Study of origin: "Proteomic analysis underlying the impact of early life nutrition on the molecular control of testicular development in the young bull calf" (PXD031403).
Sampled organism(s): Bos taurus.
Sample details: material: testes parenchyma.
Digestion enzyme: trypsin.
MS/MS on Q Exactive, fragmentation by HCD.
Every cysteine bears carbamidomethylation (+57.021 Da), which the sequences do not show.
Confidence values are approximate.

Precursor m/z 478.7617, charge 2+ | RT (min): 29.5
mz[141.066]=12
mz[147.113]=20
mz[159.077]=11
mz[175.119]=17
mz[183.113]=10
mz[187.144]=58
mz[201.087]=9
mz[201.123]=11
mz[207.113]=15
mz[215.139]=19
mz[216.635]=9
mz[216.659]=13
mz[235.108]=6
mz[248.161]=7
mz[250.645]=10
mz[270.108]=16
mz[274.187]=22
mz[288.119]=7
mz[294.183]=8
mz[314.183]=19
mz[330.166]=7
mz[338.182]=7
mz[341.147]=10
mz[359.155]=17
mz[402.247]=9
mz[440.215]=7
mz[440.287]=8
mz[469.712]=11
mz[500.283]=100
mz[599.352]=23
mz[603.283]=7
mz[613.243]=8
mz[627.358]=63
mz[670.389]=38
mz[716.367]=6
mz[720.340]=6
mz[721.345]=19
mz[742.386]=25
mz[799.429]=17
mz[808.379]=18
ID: TLDPQGAVR (confidence 0.99)
Elemental formula: C40H69N13O14
Calculated mass: 955.5087 Da
Precursor error: +0.2 ppm
Intensity explained: 35%
Cleavages seen: 5 of 8
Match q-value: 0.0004
Source protein: Fc gamma binding protein (FCGBP, A0AAA9SGY6)
Position in protein: 1080-1088
Taxon: Bos taurus
Measured neutral mass: 955.509 Da
Residues whose order the peaks leave open: T1-L2, P4-Q5, G6-A7
Annotated peaks:
mz,ion
175.119,y1
187.144,a2
215.139,b2
274.187,y2
314.183,y6 2+
330.166,b3
341.147,internal-DPQ
402.247,y4
627.358,y6
742.386,y7